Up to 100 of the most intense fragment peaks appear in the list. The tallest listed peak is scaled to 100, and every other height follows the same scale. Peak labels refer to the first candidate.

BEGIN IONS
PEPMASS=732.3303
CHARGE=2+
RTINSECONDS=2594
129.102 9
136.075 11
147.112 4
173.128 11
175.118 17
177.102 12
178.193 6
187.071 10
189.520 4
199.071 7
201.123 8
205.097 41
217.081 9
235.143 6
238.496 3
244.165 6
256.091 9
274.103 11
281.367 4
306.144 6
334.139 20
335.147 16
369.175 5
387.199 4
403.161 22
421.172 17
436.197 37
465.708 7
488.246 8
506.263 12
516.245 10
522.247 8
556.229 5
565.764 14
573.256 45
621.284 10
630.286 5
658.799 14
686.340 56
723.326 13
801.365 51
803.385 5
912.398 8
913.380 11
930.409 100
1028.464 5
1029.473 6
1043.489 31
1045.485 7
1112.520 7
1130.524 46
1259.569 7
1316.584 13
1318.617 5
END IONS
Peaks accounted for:
SI-CO internal: 173.13
y(1): 175.12
a(2): 177.10
GE internal: 187.07
ES-H2O internal: 199.07
SI internal: 201.12
b(2): 205.10
ES internal: 217.08
GES-H2O internal: 256.09
GES internal: 274.10
a(3): 306.14
b(3): 334.14
y(2): 335.15
b(4)-H2O: 403.16
b(4): 421.17
y(3): 436.20
y(7) 2+: 465.71
b(5)-H2O: 516.25
y(8) 2+: 522.25
y(4)-NH3: 556.23
y(9) 2+: 565.76
y(4): 573.26
y(10)-H2O 2+: 621.28
y(10) 2+: 630.29
y(11) 2+: 658.80
y(5): 686.34
parent-H2O 2+: 723.33
y(6): 801.37
y(7)-H2O: 912.40
y(7)-NH3: 913.38
y(7): 930.41
b(9): 1028.46
b(9) 13C: 1029.47
y(8): 1043.49
y(9)-H2O: 1112.52
y(9): 1130.52
y(10): 1259.57
y(11): 1316.58
Assignment: FGESIEDLHTC[Carbamidomethyl]R
Conf.: 99%
Precursor mass error: -3.4 ppm | Bond coverage: 11 of 11 | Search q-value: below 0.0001 | Protein match: GPI alpha-1,4-mannosyltransferase I, stabilizing subunit (PIGX, Q8TBF5) | Measured neutral mass: 1462.646 Da

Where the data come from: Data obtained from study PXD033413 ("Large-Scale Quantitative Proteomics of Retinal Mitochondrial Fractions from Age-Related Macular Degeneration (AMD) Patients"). The sample derives from Homo sapiens. RPE pellets freeze/thawed, differential centrifugation to organelle-enriched fraction; surfactant cocktail extraction, precipitation, on-pellet tryptic digestion; nano-LC (65 cm C18, 180 min) Orbitrap Fusion Lumos DDA, HCD, 240k MS1 (IonStar label-free). The sample: material: retinal pigment epithelium, organelle-enriched fraction; clinical group: early AMD (Minnesota Grading System stage 2). The digest was prepared with trypsin. The data come from Orbitrap Fusion Lumos.